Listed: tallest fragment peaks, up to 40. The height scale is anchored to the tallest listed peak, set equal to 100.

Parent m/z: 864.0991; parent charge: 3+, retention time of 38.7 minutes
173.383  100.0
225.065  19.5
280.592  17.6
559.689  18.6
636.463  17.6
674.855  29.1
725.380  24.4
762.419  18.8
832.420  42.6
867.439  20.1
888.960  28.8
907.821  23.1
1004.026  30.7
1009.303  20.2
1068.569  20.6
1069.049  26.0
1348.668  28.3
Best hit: EPEVEMVLVDTPGLDVGHDQLAAR
Match probability: 90%
Modifications: none
Calculated mass: 2589.2745 Da
Precursor mass error: +0.4 ppm
Share of listed intensity explained: 36%
Bonds covered: 6 of 23
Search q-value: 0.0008
From protein: GTPase Era (era, A0A0D8FRS9)
Protein positions: 48-71
Organism: Ferrimicrobium acidiphilum
Stretches of unproven order: E1-E5, M6-V7, V9-D10, P12-V16, G17-R24
Fragment ions: 867.439 y8, 674.855 y13 2+, 725.380 y14 2+, 832.420 y16 2+, 888.960 y17 2+, 1004.026 y19 2+

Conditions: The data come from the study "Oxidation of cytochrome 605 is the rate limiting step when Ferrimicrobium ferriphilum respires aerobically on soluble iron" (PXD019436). Sample: Ferrimicrobium acidiphilum DSM 19497. The sample: strain: DSM 19497; material: cells. Proteins were subjected to digestion with trypsin. Tandem mass spectra were obtained on Orbitrap Fusion by means of HCD fragmentation.